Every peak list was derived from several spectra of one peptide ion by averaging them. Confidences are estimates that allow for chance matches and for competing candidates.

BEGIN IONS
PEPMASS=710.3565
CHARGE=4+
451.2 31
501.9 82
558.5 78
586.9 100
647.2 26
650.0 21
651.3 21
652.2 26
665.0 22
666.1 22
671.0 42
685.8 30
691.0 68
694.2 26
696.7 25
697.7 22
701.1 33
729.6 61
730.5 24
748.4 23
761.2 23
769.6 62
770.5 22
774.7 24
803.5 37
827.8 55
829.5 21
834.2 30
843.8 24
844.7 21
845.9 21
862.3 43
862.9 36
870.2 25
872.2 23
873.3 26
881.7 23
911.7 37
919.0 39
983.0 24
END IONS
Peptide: [iTRAQ8plex]-WEQELDEFGVEGIPHFAFLDR
P(correct): 90%
Modifications: an iTRAQ 8-plex tag on the N-terminus
Elemental formula: C125[13C]7H188N31[15N]O38
Calculated mass: 2837.3967 Da
Explained intensity: 41%
Residues whose order the peaks leave open: W1-Q3, E4-F8, P14-R21
Labelled peaks: {"y10^2": 586.9, "y8^2": 501.9, "y9^2": 558.5, "b10^2": 769.6, "y13^2": 729.6, "b12^2": 862.3, "b13^2": 919.0, "y12^2": 701.1, "b11^2": 834.2, "b3": 748.4, "y11^2": 651.3}

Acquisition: Organism: Arabidopsis thaliana. Fragmentation method: CID. Expect fragment mass errors of up to 0.5 m/z.